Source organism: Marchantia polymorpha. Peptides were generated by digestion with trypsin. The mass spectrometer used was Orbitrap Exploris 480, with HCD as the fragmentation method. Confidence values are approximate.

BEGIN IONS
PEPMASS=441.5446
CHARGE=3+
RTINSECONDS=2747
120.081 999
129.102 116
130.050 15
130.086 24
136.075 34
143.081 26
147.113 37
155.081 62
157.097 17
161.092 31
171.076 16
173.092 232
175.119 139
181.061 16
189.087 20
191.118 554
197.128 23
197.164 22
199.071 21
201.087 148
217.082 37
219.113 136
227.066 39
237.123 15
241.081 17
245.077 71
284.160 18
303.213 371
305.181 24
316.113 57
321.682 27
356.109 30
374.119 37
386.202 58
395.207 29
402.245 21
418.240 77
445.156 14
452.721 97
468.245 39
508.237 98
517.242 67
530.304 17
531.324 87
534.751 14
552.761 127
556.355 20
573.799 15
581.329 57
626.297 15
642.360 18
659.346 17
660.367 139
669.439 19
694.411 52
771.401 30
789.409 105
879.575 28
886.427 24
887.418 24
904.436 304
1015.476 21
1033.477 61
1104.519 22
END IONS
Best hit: AFAEDEELDKR
Assignment confidence: near certain, 99%
Calculated mass: 1321.6150 Da
Precursor error: -2.3 ppm
Intensity explained: 83%
Bonds covered: 10 of 10
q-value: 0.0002
Precursor neutral mass: 1321.612 Da
Order taken from the database: none
Interpreted peaks:
| m/z | ion |
|---|---|
| 120.081 | imm F |
| 191.118 | a2 |
| 303.213 | y2 |
| 904.436 | y7 |
| 173.092 | AE-CO internal |
| 201.087 | AE internal |
| 175.119 | y1 |
| 660.367 | y5 |
| 219.113 | b2 |
| 552.761 | y9^2+ |
| 789.409 | y6 |
| 508.237 | y8-H2O^2+ |
| 452.721 | y7^2+ |
| 531.324 | y4 |
| 418.240 | y3 |
| 245.077 | ED internal |
| 517.242 | y8^2+ |
| 1033.477 | y8 |
| 386.202 | y6-H2O^2+ |
| 316.113 | AED internal |
| 227.066 | ED-H2O internal |
| 374.119 | EDE internal |
| 217.082 | ED-CO internal |
| 356.109 | EDE-H2O internal |
| 771.401 | y6-H2O |
| 395.207 | y6^2+ |
| 321.682 | y5-H2O^2+ |
| 886.427 | y7-H2O |
| 1104.519 | y9 |
| 1015.476 | y8-H2O |
| 642.360 | y5-H2O |
| 626.297 | y10^2+ |
| 445.156 | AEDE internal |